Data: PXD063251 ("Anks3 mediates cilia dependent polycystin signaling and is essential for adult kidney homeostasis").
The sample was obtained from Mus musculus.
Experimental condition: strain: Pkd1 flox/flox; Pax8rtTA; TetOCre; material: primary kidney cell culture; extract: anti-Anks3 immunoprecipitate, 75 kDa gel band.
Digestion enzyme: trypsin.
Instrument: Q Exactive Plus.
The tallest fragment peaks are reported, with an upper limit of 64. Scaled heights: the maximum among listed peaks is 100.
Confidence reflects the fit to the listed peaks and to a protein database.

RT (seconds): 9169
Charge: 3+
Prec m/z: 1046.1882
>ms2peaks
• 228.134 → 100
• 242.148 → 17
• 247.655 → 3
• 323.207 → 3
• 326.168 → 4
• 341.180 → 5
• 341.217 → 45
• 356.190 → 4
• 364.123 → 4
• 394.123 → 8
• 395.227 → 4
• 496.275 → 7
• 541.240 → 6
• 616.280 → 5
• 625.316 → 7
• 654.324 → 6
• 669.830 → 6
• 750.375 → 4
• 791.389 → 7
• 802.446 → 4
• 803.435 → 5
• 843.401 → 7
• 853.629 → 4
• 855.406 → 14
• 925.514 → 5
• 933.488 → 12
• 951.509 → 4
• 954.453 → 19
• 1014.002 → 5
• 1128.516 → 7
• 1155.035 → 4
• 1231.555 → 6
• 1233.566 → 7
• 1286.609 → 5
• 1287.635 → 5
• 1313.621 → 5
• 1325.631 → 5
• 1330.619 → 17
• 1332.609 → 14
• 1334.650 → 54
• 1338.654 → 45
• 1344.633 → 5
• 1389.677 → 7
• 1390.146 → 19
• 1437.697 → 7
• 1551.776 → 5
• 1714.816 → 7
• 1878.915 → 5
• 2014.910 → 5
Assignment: NIIQPPSC(+57.02)VLHYYNVPLC(+71.04)VTEETFTK
Reliability: 40%
Ions assigned: y(3)+ at 395.23, y(4)+ at 496.28, y(5)+ at 625.32, y(7)+ at 855.41, y(9)+ at 1128.52, y(11)+ at 1338.65, y(11)++ at 669.83, y(13)+ at 1551.78, y(14)+ at 1714.82, b(2)+ at 228.13, b(3)+ at 341.22, y(22)-H2O++ at 1325.63, y(23)-NH3++ at 1390.15, b(3)-H2O+ at 323.21, b(16)-NH3+ at 1878.92, int. IQ at 242.15, int. PPSC(+57.02)V at 541.24, int. PPSC(+57.02)VL at 654.32